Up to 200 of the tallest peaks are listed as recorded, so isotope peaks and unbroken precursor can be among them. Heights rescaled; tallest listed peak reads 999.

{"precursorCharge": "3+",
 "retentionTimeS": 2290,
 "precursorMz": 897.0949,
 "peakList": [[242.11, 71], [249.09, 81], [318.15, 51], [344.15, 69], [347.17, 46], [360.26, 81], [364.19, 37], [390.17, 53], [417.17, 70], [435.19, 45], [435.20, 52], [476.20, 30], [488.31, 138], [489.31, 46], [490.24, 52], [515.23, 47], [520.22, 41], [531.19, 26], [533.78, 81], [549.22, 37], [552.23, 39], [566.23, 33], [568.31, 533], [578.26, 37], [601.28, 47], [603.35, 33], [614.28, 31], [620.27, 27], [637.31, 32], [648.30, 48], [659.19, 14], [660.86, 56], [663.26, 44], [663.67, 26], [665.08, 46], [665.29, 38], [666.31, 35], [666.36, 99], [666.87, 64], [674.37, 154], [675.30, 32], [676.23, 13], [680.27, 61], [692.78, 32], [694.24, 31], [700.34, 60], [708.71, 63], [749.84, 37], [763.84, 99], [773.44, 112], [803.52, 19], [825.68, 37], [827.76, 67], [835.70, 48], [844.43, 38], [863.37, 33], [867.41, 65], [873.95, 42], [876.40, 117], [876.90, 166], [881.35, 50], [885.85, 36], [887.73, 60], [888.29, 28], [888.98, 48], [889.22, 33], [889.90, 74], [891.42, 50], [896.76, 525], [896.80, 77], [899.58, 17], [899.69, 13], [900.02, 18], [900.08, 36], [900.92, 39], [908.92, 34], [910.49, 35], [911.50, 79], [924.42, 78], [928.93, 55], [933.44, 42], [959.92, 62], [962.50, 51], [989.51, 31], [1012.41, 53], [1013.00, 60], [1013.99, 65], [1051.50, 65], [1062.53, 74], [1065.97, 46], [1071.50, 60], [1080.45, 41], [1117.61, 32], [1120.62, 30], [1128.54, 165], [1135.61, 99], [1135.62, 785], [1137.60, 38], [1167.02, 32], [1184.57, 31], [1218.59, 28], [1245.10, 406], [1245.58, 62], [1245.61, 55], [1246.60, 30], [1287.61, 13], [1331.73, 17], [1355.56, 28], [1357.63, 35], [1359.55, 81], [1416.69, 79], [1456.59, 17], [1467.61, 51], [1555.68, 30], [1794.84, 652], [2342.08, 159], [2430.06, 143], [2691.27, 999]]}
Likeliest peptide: AQ(+0.98)FSMVYDHYDPVPQHVADEVIK (confidence 0.95)
Formula: C122H177N29O38S
Precursor mass error: +3.7 ppm
Intensity explained: 26%
Source protein: Elongation factor G (fusA, B8H414)
Protein positions: 667-689
Neutral mass: 2688.263 Da
Annotation:
318.15 → int SMV
344.15 → int DEV
417.17 → b4-18
435.19 → b4
488.31 → y4
489.31 → y4 isotope
566.23 → b5
568.31 → y10^2
603.35 → y5
637.31 → a6
665.29 → b6
666.36 → y12^2
674.37 → y6
773.44 → y7
873.95 → y15^2
891.42 → precursor-17^3
910.49 → y8
1013.00 → y17^2
1062.53 → y18^2
1080.45 → b9
1117.61 → y10-18
1135.61 → y10
1245.10 → y21^2
1331.73 → y12
2342.08 → y20
2430.06 → b21

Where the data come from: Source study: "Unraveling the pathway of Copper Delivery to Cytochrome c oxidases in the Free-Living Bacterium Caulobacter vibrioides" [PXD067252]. Origin (species): Caulobacter vibrioides NA1000. Sample conditions: strain: NA1000; material: whole cells. The proteins had been digested by trypsin. Measured on timsTOF Pro.